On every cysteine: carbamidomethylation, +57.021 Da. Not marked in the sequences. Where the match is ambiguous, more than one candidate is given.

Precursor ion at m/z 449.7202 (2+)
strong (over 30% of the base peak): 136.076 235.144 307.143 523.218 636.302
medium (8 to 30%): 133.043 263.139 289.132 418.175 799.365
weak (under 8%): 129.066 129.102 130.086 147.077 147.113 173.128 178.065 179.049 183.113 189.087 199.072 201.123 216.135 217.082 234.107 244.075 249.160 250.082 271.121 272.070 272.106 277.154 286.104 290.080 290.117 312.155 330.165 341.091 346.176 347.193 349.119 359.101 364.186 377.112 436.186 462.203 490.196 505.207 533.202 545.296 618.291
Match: VYLSECK
Posterior probability: 99%
Close rivals: none found
Formula: C39H63N9O13S
Monoisotopic mass: 897.4266 Da
Mass error: -0.8 ppm
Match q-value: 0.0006
Protein: Plasminogen (PLG, P00747)
Protein positions: 98-104
Protein's organism: Homo sapiens
Stretches of unproven order: none
Fragment matches: 129.10 (y1-H2O+) | 130.09 (y1-NH3+) | 133.04 (Imm-C(cam)) | 136.08 (Imm-Y) | 147.11 (y1+) | 173.13 (internal LS-CO) | 183.11 (internal LS-H2O) | 189.09 (internal SE-CO) | 199.07 (internal SE-H2O) | 201.12 (internal LS) | 217.08 (internal SE) | 235.14 (a2+) | 249.16 (internal YL-CO) | 263.14 (b2+) | 272.07 (internal EC-H2O) | 277.15 (internal YL) | 289.13 (y2-H2O+) | 290.08 (internal EC) | 290.12 (y2-NH3+) | 307.14 (y2+) | 312.16 (internal LSE-H2O) | 330.17 (internal LSE) | 346.18 (internal YLS-H2O) | 359.10 (internal SEC-H2O) | 364.19 (internal YLS) | 377.11 (internal SEC) | 418.18 (y3-H2O+) | 436.19 (y3+) | 490.20 (internal LSEC) | 505.21 (y4-H2O+) | 523.22 (y4+) | 618.29 (y5-H2O+) | 636.30 (y5+) | 799.37 (y6+)

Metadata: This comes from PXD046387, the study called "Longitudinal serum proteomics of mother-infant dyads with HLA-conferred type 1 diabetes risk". The specimen is from Homo sapiens. The sample: material: serum; clinical group: HLA-conferred type 1 diabetes risk; time: time of delivery. Enzymatic digestion was performed using trypsin. These are HCD spectra acquired on Q Exactive HF.